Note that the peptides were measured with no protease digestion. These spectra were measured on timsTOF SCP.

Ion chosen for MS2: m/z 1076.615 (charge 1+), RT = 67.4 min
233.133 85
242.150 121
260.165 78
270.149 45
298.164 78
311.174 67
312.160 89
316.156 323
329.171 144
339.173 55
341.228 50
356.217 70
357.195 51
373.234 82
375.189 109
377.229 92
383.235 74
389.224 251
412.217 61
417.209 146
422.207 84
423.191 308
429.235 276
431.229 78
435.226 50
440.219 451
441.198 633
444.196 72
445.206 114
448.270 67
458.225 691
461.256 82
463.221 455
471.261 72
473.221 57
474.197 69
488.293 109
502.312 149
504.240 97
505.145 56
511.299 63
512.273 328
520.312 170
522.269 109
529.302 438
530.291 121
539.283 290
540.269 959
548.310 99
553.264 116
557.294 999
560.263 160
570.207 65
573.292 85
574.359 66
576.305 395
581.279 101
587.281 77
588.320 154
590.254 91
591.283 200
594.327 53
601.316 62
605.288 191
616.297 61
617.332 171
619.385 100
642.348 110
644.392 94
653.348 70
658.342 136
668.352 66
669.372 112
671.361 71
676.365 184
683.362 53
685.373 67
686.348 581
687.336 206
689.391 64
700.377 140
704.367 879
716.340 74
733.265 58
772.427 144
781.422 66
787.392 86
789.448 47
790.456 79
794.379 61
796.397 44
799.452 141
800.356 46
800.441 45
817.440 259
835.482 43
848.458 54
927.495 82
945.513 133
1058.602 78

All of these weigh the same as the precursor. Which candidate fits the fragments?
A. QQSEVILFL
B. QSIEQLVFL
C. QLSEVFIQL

QLSEVFIQL, labeled C. Matched ions (b and y): 2 for A, 4 for B and 12 for C.

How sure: confident
Assignments: 242.150: b2, 260.165: y2, 316.156: internal-SEV, 329.171: b3, 373.234: y3, 389.224: internal-FIQ, 429.235: internal-LSEV, 440.219: b4-H2O, 441.198: b4-NH3, 458.225: b4, 463.221: internal-SEVF, 488.293: internal-VFIQ, 520.312: y4, 529.302: a5, 539.283: b5-H2O, 540.269: b5-NH3, 557.294: b5, 619.385: y5, 676.365: a6, 686.348: b6-H2O, 687.336: b6-NH3, 704.367: b6, 789.448: a7, 799.452: b7-H2O, 800.441: b7-NH3, 817.440: b7, 835.482: y7, 927.495: b8-H2O, 945.513: b8, 1058.602: precursor-H2O